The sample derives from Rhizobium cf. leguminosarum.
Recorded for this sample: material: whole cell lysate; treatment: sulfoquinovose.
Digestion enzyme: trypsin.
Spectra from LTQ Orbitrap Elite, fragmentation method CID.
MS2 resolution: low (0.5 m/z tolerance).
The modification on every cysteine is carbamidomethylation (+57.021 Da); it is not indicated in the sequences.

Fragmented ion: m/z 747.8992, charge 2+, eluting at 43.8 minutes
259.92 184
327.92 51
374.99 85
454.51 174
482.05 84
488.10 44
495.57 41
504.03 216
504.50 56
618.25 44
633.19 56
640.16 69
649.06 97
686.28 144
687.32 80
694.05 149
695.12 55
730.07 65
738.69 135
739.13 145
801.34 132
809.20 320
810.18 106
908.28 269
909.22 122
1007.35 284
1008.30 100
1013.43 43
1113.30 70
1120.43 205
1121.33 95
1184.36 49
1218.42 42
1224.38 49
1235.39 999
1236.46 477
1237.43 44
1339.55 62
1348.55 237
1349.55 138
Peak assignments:
259.92 → y2
374.99 → y3
488.10 → y4
686.28 → y6
801.34 → y7
1013.43 → y9
1224.38 → y11
482.05 → b4
694.05 → b6
809.20 → b7
908.28 → b8
454.51 → b8(2+)
1007.35 → b9
504.03 → b9(2+)
1120.43 → b10
1235.39 → b11
618.25 → b11(2+)
1348.55 → b12
1218.42 → b11-NH3
738.69 → precursor-H2O(2+)
687.32 → y6 M+1
695.12 → b6 M+1
810.18 → b7 M+1
909.22 → b8 M+1
1008.30 → b9 M+1
1121.33 → b10 M+1
1236.46 → b11 M+1
1349.55 → b12 M+1
Proposed sequence: RNPNPDDVVIDIK (prob. 0.99)
PTMs: none
Formula: C64H107N19O22
Calculated monoisotopic mass: 1493.7838 Da
Mass error: +0.0 ppm
Matched intensity: 86%
Bonds covered: 9 of 12
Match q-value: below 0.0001
Precursor neutral mass: 1493.784 Da
Order not fixed by the main ion series: R1-N2, P3-N4, P5-D6